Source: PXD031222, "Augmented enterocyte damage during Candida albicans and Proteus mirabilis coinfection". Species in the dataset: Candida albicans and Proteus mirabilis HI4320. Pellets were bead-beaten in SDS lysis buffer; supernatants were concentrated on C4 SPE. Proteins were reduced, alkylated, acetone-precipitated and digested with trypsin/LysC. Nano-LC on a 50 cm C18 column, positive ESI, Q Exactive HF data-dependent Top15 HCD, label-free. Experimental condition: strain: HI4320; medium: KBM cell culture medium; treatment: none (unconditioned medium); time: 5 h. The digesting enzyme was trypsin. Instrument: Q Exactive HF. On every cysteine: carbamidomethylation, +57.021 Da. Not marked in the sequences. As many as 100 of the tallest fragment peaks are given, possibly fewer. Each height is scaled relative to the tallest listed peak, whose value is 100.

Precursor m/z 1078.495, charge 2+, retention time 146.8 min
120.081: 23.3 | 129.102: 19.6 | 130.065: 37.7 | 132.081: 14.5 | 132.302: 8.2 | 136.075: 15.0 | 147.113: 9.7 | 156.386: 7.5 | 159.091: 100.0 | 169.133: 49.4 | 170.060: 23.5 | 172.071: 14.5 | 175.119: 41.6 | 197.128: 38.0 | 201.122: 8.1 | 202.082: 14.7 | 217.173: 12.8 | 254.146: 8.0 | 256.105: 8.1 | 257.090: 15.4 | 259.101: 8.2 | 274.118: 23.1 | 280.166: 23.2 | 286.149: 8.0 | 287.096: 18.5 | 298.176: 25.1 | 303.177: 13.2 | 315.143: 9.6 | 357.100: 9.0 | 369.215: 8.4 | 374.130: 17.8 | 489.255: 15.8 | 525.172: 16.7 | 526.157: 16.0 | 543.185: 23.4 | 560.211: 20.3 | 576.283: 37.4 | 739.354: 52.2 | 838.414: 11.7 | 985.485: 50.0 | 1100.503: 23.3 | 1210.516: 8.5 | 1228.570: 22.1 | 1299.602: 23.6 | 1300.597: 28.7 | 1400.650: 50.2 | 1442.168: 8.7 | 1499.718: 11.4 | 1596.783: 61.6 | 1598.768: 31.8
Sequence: WSNGDPVTAQDFVYSWQR
Posterior probability: 99%
Other contenders: none found
Molecular formula: C98H134N26O30; Share of listed intensity explained: 78%; Bonds covered: 14 of 17; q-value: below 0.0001; Protein match: Periplasmic oligopeptide-binding protein OppA (oppA, B4EXB0); Position in protein: 109-126; Taxon: Proteus mirabilis; Neutral mass: 2154.975 Da; Stretches of unproven order: W1-S2, N3-D5
Annotated peaks: 120.081 [imm(F)]; 136.075 [imm(Y)]; 159.091 [imm(W)]; 169.133 [PV-28 internal]; 172.071 [NG internal]; 175.119 [y1]; 197.128 [PV internal]; 201.122 [VT internal]; 202.082 [SN internal]; 256.105 [b2-18]; 259.101 [SNG internal]; 274.118 [b2]; 280.166 [PVT-18 internal]; 286.149 [y2-17]; 287.096 [NGD internal]; 298.176 [PVT internal]; 303.177 [y2]; 315.143 [WQ internal]; 374.130 [SNGD internal]; 489.255 [y3]; 543.185 [b5-17]; 560.211 [b5]; 576.283 [y4]; 739.354 [y5]; 838.414 [y6]; 985.485 [y7]; 1100.503 [y8]; 1228.570 [y9]; 1299.602 [y10]; 1300.597 [y10 isotope]; 1400.650 [y11]; 1499.718 [y12]; 1596.783 [y13]